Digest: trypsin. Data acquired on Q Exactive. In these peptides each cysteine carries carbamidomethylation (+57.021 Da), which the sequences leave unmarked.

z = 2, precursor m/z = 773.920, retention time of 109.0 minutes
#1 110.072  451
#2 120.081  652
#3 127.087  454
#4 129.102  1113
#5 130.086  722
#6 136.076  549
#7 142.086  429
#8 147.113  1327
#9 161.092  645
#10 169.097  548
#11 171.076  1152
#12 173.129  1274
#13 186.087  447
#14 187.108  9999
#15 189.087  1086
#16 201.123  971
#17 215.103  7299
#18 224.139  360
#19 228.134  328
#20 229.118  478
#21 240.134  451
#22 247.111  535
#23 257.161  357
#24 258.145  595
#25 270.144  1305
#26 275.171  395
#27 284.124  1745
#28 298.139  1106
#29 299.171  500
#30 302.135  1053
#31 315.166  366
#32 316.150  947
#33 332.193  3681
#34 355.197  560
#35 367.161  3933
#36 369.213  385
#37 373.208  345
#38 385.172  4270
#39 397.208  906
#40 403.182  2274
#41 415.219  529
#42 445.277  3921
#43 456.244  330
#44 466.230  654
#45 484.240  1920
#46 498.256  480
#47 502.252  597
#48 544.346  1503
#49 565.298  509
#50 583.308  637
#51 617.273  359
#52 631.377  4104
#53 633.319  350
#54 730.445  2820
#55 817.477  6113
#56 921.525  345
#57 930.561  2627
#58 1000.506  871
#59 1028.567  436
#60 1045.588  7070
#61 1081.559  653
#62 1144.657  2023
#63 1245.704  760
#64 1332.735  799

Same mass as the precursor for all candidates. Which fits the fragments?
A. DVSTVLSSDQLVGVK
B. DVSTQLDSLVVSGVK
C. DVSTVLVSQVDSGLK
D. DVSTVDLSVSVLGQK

Best fit: D
b and y ions matched in the spectrum: 9 for A, 7 for B, 10 for C and 18 for D.

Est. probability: 0.99
Peak labels: 129.102 is y1-H2O | 130.086 is y1-NH3 | 147.113 is y1 | 161.092 is internal ST-CO | 171.076 is internal ST-H2O | 173.129 is internal TV-CO | 186.087 is internal GQ | 187.108 is a2 | 189.087 is internal ST | 201.123 is internal TV | 215.103 is b2 | 229.118 is internal DL | 257.161 is y2-H2O | 258.145 is y2-NH3 | 275.171 is y2 | 284.124 is b3-H2O | 298.139 is internal TVD-H2O | 299.171 is internal LGQ | 302.135 is b3 | 315.166 is y3-NH3 | 316.150 is internal TVD | 332.193 is y3 | 373.208 is internal SVSV | 385.172 is b4-H2O | 403.182 is b4 | 415.219 is internal VDLS | 445.277 is y4 | 484.240 is b5-H2O | 502.252 is b5 | 544.346 is y5 | 617.273 is b6 | 631.377 is y6 | 730.445 is y7 | 817.477 is y8 | 930.561 is y9 | 1028.567 is y10-NH3 | 1045.588 is y10 | 1144.657 is y11 | 1245.704 is y12 | 1332.735 is y13